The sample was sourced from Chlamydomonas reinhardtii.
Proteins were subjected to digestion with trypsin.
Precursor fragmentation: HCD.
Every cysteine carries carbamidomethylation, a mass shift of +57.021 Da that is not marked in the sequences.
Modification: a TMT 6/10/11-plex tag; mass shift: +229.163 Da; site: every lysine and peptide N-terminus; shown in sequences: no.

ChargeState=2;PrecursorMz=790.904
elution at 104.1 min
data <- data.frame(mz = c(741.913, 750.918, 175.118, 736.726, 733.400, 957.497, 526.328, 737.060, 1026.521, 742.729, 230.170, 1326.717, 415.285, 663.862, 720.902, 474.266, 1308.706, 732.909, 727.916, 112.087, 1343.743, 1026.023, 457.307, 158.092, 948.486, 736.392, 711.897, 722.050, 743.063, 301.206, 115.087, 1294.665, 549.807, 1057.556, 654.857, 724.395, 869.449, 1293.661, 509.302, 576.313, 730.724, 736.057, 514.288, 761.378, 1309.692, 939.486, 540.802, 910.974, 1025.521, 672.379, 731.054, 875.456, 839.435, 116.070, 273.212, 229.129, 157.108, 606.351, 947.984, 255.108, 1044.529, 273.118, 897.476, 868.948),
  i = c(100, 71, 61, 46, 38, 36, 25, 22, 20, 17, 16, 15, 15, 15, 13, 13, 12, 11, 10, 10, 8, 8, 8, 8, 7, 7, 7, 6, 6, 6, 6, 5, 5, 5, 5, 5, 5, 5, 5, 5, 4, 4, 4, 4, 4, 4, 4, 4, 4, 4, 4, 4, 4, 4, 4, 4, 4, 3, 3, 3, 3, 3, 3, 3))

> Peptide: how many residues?
The peptide is 12 residues long.

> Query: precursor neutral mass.
(m/z − 1.00728) × 2 = 1579.793 Da.

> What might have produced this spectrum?
ARS[+79.9663]PVASEALDR, secure, 99%

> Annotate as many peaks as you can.
112.087 [imm. R-NH3], 157.108 [y1-H2O+], 158.092 [y1-NH3+], 175.118 [y1+], 230.170 [whole tag], 273.118 [y2-NH3+], 273.212 [a1+], 301.206 [b1+], 457.307 [b2+], 474.266 [y4+], 526.328 [b3-H3PO4+], 540.802 [b9-H3PO4++], 654.857 [b11-H3PO4++], 741.913 [parent-H3PO4++], 761.378 [y7+], 939.486 [y9-H2O+], 957.497 [y9+], 1026.521 [y10-H3PO4+], 1308.706 [b11-H3PO4+]

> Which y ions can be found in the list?
y1, y4, y7 and y9.

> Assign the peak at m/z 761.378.
m/z 761.378 is assigned as y7+, that is, the last 7 residues (ASEALDR), charge 1+.